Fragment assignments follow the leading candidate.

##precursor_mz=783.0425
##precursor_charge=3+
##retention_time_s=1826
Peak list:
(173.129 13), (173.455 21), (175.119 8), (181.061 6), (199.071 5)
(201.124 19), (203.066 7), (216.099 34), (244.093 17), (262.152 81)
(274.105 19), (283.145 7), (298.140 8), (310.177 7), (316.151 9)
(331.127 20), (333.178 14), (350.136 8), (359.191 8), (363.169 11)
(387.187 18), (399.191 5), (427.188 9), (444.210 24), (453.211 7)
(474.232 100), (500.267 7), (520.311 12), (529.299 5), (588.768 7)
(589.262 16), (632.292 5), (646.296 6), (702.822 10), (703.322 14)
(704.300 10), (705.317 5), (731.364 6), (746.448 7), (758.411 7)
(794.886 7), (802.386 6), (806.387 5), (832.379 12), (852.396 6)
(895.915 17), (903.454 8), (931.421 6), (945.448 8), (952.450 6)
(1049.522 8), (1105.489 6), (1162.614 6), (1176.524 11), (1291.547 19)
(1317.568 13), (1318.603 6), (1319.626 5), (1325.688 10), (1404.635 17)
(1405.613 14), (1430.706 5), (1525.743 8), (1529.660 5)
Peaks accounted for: 175.119 y1, 262.152 y2, 474.232 y4, 589.262 y5, 832.379 y7, 945.448 y8, 1105.489 y9, 1176.524 y10, 588.768 y10^2+, 1291.547 y11, 646.296 y11^2+, 1404.635 y12, 702.822 y12^2+, 794.886 y14^2+, 852.396 y15^2+, 895.915 y16^2+, 952.450 y17^2+, 201.124 b2, 316.151 b3, 444.210 b4, 298.140 b3-H2O, 427.188 b4-NH3, 173.129 a2, 203.066 int SD, 216.099 int DQ-CO, 244.093 int DQ, 274.105 int SDA, 331.127 int SDQ, 387.187 int ISDA, 703.322 y12^2+ isotope
Suggested sequence: ISDQISDAILDAC(+57.02)LKDDPN(+0.98)SR
Confidence: 0.99
Mods: carbamidomethylation on C13 and deamidation on N19
Molecular formula: C96H159N27O39S
Monoisotopic mass: 2346.1009 Da
Error: +2.0 ppm
Matched intensity: 67%
Cleavages seen: 16 of 20
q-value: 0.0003
Organism: Fusobacterium nucleatum
Observed mass: 2346.106 Da

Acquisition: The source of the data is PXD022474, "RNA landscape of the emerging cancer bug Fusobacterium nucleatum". The sample was prepared from Fusobacterium nucleatum subsp. nucleatum ATCC 23726. The sample: strain: ATCC 23726. Proteolytic enzyme: trypsin. The instrument in this experiment was Orbitrap Fusion; ions were fragmented by HCD.